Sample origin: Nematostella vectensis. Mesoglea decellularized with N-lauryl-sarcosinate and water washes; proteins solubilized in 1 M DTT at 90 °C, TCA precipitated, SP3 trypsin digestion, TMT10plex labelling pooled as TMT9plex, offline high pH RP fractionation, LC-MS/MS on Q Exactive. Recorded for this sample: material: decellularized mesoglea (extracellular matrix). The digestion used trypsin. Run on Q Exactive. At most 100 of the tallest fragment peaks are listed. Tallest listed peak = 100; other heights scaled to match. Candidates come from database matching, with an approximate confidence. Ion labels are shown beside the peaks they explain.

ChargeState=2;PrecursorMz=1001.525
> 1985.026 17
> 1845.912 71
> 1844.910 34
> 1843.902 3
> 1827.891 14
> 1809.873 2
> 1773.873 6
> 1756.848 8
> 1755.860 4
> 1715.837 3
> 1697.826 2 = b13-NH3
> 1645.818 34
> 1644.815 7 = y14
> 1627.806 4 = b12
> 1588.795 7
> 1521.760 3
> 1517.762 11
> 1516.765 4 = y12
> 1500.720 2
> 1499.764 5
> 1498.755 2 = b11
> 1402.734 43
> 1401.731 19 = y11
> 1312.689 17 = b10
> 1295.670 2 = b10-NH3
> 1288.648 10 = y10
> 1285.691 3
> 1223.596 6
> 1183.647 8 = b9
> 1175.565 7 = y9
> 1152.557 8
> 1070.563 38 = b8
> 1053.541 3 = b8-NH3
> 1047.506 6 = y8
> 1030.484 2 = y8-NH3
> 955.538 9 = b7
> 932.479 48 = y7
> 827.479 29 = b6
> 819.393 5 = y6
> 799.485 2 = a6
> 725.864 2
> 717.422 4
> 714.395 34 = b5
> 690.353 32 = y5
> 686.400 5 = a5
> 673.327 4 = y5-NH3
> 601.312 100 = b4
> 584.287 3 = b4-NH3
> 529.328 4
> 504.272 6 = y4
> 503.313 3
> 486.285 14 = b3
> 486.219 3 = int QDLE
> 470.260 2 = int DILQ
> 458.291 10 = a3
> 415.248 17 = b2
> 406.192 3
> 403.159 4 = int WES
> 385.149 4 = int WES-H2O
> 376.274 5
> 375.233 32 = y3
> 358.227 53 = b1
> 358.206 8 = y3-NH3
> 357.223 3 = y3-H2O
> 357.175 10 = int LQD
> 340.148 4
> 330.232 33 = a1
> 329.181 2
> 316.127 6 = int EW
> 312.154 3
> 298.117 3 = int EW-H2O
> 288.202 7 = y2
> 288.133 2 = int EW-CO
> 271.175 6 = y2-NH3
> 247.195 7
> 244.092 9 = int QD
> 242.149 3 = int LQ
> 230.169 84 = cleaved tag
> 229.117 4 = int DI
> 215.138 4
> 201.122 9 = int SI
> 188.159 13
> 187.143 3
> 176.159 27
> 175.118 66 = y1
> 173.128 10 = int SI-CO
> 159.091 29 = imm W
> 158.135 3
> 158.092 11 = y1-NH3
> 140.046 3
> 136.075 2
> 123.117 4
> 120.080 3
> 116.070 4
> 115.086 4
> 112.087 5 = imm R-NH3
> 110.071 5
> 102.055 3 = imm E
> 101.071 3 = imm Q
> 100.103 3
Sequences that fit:
- [TMT6plex]-QGADILQDLEWESIR [99%]
Formula: C85[13C]4H141N22[15N]O29; Monoisotopic mass: 2001.0370 Da; Matched intensity: 68%; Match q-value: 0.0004; Neutral mass: 2001.035 Da; Order not fixed by the main ion series: none